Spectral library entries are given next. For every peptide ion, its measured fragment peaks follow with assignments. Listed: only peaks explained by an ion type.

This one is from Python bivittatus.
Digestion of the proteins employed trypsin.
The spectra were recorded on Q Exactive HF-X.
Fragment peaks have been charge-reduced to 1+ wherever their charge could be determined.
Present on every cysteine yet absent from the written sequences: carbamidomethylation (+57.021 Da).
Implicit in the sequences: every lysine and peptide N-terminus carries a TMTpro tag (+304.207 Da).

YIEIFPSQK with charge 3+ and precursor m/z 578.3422
120.081 610 imm(F)
157.097 86 int PS-CO
167.082 14 int PS-H2O
185.092 77 int PS
216.098 17 int SQ
217.134 18 int FP-CO
245.129 16 int FP
295.140 34 int PSQ-H2O
305.215 75 tag ion
313.150 19 int PSQ
373.230 16 y4-H2O++
440.283 52 a1
451.320 302 y1
468.278 235 b1
553.367 24 a2
561.368 36 y2-H2O
562.352 121 y2-NH3
581.362 206 b2
648.400 36 y3-H2O
649.383 34 y3-NH3
666.411 345 y3
682.410 70 a3
710.405 999 b3
745.453 30 y4-H2O
746.435 33 y4-NH3
763.464 536 y4
795.494 82 a4
823.489 467 b4
910.532 42 y5
942.563 40 a5
970.558 103 b5
P(correct): 99%

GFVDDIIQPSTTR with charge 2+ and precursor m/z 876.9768
175.119 50 y1
276.167 12 y2
305.214 22 tag ion
362.236 42 b1
481.310 18 a2
509.304 52 b2
544.273 54 y5-NH3
561.299 104 y5
608.373 33 b3
672.330 16 y6-NH3
689.358 36 y6
723.399 69 b4
802.442 38 y7
838.427 157 b5
915.526 230 y8
951.511 86 b6
1013.528 12 y9-NH3
1030.553 201 y9
1064.594 61 b7
1145.580 50 y10
1192.654 56 b8
1244.649 40 y11
1391.715 32 y12
1752.944 999 parent
P(correct): 99%